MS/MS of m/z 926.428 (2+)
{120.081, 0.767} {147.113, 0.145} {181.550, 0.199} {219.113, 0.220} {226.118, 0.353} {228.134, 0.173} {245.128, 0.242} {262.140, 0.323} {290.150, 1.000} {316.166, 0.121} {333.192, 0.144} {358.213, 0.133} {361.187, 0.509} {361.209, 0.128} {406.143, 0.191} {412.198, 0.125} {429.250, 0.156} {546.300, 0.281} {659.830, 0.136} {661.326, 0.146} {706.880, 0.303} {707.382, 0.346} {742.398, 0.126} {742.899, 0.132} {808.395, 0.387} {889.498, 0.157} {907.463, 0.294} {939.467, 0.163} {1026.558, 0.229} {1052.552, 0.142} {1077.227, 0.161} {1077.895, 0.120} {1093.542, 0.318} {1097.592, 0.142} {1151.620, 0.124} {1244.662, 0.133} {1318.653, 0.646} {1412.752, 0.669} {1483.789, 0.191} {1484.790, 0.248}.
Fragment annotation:
120.081	imm(F)
1318.653	y11
808.395	y7
1093.542	y9
907.463	y8
546.300	y5
406.143	b3
661.326	y6
659.830	y11^2
412.198	internal-PQW
Sequence: C[+39.9949]YVQPQWVFDSVNAR
Estimated confidence: 0.70
Other candidates: none close
Observed mass: 1850.841 Da

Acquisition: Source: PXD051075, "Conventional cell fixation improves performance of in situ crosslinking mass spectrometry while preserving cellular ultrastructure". Species listed for the study: Escherichia coli and Homo sapiens. The sample: strain: A549; material: cells; treatment: no fixation; dose: 1 mM labeling reagent; time: 30 min labeling; medium: Ham's F-12K with 10% FBS. Protease used: trypsin. How were the spectra acquired? On Orbitrap Eclipse, using HCD.